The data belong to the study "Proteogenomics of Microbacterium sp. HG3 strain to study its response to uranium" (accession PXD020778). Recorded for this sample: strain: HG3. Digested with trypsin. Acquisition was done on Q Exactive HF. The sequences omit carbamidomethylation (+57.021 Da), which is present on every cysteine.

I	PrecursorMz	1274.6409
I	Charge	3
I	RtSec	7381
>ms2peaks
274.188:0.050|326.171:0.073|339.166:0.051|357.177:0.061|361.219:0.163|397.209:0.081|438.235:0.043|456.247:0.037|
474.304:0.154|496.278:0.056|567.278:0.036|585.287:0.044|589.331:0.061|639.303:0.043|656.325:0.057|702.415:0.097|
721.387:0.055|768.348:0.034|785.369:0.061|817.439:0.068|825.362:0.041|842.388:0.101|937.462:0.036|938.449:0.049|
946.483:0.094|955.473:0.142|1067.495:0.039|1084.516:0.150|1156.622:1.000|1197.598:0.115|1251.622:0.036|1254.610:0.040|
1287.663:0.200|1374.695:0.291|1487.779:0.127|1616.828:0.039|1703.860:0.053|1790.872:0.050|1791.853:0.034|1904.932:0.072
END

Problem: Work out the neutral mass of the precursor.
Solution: A neutral mass of 3820.901 Da follows from (m/z − 1.00728) × 3.

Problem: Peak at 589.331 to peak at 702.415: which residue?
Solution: The observed gap, 113.084, agrees with the residue mass of leucine or isoleucine (L/I), 113.084.

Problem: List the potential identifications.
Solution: ELNVEAEGIEIGPAPVEAVNSSELSMPIEDLDLSVR
ID confidence: almost certain, 99%

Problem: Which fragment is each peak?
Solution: {"274.188": "y2", "326.171": "int. PVE", "339.166": "b3-H2O", "357.177": "b3", "361.219": "y3", "397.209": "int. EIGP", "438.235": "b4-H2O", "456.247": "b4", "474.304": "y4", "496.278": "int. PVEAV", "567.278": "b5-H2O", "585.287": "b5", "589.331": "y5", "639.303": "b6-NH3", "656.325": "b6", "702.415": "y6", "768.348": "b7-NH3", "785.369": "b7", "817.439": "y7", "825.362": "b8-NH3", "842.388": "b8", "937.462": "b9-H2O", "938.449": "b9-NH3", "946.483": "y8", "955.473": "b9", "1067.495": "b10-NH3", "1084.516": "b10", "1156.622": "y10", "1197.598": "b11", "1287.663": "y11", "1374.695": "y12", "1487.779": "y13", "1616.828": "y14", "1703.860": "y15", "1790.872": "y16", "1904.932": "y17"}

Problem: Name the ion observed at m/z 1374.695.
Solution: Peak m/z 1374.695 -> y12: the last 12 residues (SMPIEDLDLSVR), charge 1+.